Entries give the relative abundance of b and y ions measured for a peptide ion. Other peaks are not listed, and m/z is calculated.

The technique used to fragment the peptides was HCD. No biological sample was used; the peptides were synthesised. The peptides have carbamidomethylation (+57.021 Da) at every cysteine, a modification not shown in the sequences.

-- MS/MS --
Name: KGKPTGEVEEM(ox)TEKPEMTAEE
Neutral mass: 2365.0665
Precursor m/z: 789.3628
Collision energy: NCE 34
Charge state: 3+
m/z  height  label
148.0604  100  y1
186.1237  13  b2
277.1030  18  y2
314.2187  35  b3
348.1401  7  y3
349.6952  4  b7++
463.7507  7  b9++
512.3191  4  b5
528.2720  10  b10++
601.7897  12  b11++
652.3135  7  b12++
698.3832  22  b7
716.8348  9  b13++
780.8823  12  b14++
797.4516  26  b8
806.3237  4  y7
829.4087  3  b15++
893.9300  13  b16++
926.4942  25  b9
934.4186  4  y8
959.4503  10  b17++
1009.9741  7  b18++
1045.4927  12  b19++
1055.5367  18  b10
1164.5089  4  y10
1432.6625  7  b13

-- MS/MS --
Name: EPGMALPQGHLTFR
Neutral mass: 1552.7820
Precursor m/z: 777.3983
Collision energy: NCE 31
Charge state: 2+
m/z  height  label
175.1190  2  y1
284.1241  1  b3
415.1646  1  b4
423.2350  3  y3
478.2591  14  y8++
486.2017  4  b5
534.8011  4  y9++
536.3191  3  y4
599.2858  4  b6
664.3506  1  y12++
673.3780  3  y5
712.8770  2  y13++
730.3995  8  y6
858.4581  4  y7
955.5108  100  y8
1068.5948  14  y9
1139.6320  12  y10
1270.6725  1  y11
1327.6940  3  y12

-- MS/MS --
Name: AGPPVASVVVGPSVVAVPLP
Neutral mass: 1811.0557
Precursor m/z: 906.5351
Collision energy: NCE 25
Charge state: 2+
m/z  height  label
116.0706  13  y1
229.1547  5  y2
326.2074  100  y3
422.2398  7  b5
425.2758  7  y4
493.2769  8  b6
496.3130  1  y5
580.3090  2  b7
679.3774  10  b8
778.4457  22  b9
877.5142  42  b10
878.5346  12  y9
934.5356  11  b11
935.5560  14  y10
1031.5884  1  b12
1034.6245  4  y11
1118.6205  2  b13
1217.6888  7  b14
1316.7573  8  b15
1387.7944  13  b16
1486.8628  40  b17

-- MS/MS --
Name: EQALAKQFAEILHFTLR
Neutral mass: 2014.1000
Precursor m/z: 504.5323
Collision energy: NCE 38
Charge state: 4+
m/z  height  label
175.1190  25  y1
258.1085  6  b2
288.2030  6  y2
329.1456  4  b3
337.1927  59  y5++
389.2507  32  y3
393.7347  14  y6++
450.2767  10  y7++
501.6208  4  y12+++
514.7980  10  y8++
525.2998  3  y13+++
536.3191  94  y4
550.3166  18  y9++
623.8508  14  y10++
629.3597  3  y16+++
673.3780  100  y5
687.8801  6  y11++
751.9276  5  y12++
769.4203  2  b7
786.4621  60  y6
899.5461  22  y7
1028.5887  14  y8
1099.6259  18  y9
1246.6942  10  y10

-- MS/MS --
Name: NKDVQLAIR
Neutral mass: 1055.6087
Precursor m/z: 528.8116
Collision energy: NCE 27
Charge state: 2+
m/z  height  label
175.1190  8  y1
243.1452  19  b2
288.2030  5  y2
358.1721  20  b3
359.2401  10  y3
457.2405  10  b4
471.7902  34  y8++
472.3242  13  y4
585.2991  2  b5
600.3828  32  y5
698.3832  3  b6
699.4512  41  y6
769.4203  3  b7
814.4781  100  y7
882.5043  3  b8

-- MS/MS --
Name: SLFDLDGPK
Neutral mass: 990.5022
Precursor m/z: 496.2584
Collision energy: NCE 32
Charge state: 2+
m/z  height  label
147.1128  2  y1
201.1234  18  b2
244.1656  8  y2
301.1870  37  y3
396.2003  2  y7++
416.2140  8  y4
529.2980  20  y5
644.3250  32  y6
791.3934  100  y7
904.4775  1  y8

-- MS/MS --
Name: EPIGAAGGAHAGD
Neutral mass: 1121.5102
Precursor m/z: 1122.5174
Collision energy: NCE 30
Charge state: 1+
m/z  height  label
399.1623  100  y4
470.1994  22  y5
584.2423  54  y7
655.2794  33  y8
724.3624  24  b9
726.3165  21  y9
783.3380  66  y10
861.4213  53  b10
896.4221  23  y11
932.4584  55  b11
989.4799  24  b12
993.4749  26  y12